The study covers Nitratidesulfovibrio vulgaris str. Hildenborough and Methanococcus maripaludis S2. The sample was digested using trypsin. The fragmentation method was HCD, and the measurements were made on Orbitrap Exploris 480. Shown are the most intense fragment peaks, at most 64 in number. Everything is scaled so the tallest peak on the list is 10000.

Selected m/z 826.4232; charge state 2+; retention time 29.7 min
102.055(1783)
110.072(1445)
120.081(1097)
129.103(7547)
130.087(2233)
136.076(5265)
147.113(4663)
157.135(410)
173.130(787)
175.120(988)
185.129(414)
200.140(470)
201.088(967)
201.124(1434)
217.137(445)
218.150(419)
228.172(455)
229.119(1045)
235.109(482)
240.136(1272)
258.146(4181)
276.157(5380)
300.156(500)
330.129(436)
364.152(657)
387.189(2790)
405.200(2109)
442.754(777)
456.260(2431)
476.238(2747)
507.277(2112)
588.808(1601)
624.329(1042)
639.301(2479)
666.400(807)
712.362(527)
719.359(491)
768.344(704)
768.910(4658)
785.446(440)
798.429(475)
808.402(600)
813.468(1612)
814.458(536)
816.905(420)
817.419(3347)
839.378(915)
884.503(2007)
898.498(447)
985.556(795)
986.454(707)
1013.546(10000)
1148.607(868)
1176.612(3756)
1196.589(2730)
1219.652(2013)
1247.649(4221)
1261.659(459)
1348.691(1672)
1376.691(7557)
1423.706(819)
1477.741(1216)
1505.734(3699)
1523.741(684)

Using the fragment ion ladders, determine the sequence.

Neutral precursor mass: 1650.832 Da, from m/z 826.4232 at charge 2+.

y series, C-terminal end first, starting from the mass of water plus a proton (19.018):
y1 147.113: +128.095 = K
y2 276.157: +129.044 = E
y3 405.200: +129.043 = E
y4 476.238: +71.038 = A
y5 639.301: +163.063 = Y
y6 768.344: +129.043 = E
y7 839.378: +71.034 = A
y8 986.454: +147.076 = F
y10 1196.589: +210.135 = tentatively L/I + P, order unknown
Mass difference, last y ion to MH+: 455.25 = residues not identified by this step

b ladder, starting at 1.007 for a proton, read from the N-terminus:
b2 229.119: +228.112 = tentatively D + L/I, or E + V, or M + P, order unknown
b3 300.156: +71.037 = A
b4 456.260: +156.104 = R
b6 666.400: +210.140 = tentatively L/I + P, order unknown
b7 813.468: +147.068 = F
b8 884.503: +71.035 = A
b9 1013.546: +129.043 = E
b10 1176.612: +163.066 = Y
b11 1247.649: +71.037 = A
b12 1376.691: +129.042 = E
b13 1505.734: +129.043 = E
Step from the last b ion to MH+ less water: 128.09 = K

Combined: {228.112}AR{210.140}FAEYAEEK. These steps give only the mass of each gap.

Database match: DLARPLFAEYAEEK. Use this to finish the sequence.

Gap 228.112 -> DL (228.111)
Gap 210.140 -> PL (210.137)
The whole peptide comes to 1650.825 Da, against 1650.832 measured.

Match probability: 99%
Peaks accounted for:
1013.546 b9
1376.691 b12
129.103 y1-H2O
276.157 y2
136.076 imm. Y
147.113 y1
768.910 y13++
1247.649 b11
258.146 y2-H2O
1176.612 b10
1505.734 b13
817.419 prec-H2O++
387.189 y3-H2O
476.238 y4
1196.589 y10
639.301 y5
456.260 b4
130.087 y1-NH3
507.277 b9++
405.200 y3
1219.652 a11
884.503 b8
102.055 imm. E
1348.691 a12
813.468 b7
588.808 b10++
201.124 a2
1477.741 a13
120.081 imm. F
229.119 b2
624.329 b11++
201.088 internal AE
839.378 y7
666.400 b6
985.556 a9
442.754 b8++
986.454 y8
768.344 y6
364.152 internal AEY
712.362 y12++
300.156 b3
235.109 internal YA
330.129 internal AEE
185.129 internal LA
157.135 internal LA-CO